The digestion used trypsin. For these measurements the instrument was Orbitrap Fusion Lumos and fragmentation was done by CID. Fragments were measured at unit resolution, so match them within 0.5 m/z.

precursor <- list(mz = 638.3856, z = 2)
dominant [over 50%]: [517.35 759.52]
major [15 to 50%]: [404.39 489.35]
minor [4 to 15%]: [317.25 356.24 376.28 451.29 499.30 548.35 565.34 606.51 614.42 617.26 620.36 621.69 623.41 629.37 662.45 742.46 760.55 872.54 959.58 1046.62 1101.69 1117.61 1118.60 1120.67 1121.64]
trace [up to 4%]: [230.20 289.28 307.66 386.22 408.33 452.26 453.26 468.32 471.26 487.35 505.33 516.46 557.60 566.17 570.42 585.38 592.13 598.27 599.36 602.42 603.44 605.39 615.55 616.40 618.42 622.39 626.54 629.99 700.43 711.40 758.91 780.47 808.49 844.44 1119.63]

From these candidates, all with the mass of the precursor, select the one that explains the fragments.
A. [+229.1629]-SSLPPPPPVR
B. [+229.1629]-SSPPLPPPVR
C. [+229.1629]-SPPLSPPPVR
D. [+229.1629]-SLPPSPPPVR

A, which is [+229.1629]-SSLPPPPPVR. Series b and y, matched ions: 13 for A, 10 for B, 7 for C and 7 for D.

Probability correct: 99%
Identified fragments: 289.28: a1 | 317.25: b1 | 376.28: a2 | 386.22: b2-H2O | 404.39: b2 | 451.29: y4-NH3 | 452.26: y4-NH3 M+1 | 468.32: y4 | 489.35: a3 | 499.30: b3-H2O | 517.35: b3 | 548.35: y5-NH3 | 565.34: y5 | 566.17: y5 M+1 | 614.42: b4 | 615.55: b4 M+1 | 629.37: precursor-H2O++ | 662.45: y6 | 711.40: b5 | 742.46: y7-NH3 | 759.52: y7 | 760.55: y7 M+1 | 808.49: b6 | 872.54: y8 | 959.58: y9 | 1101.69: b9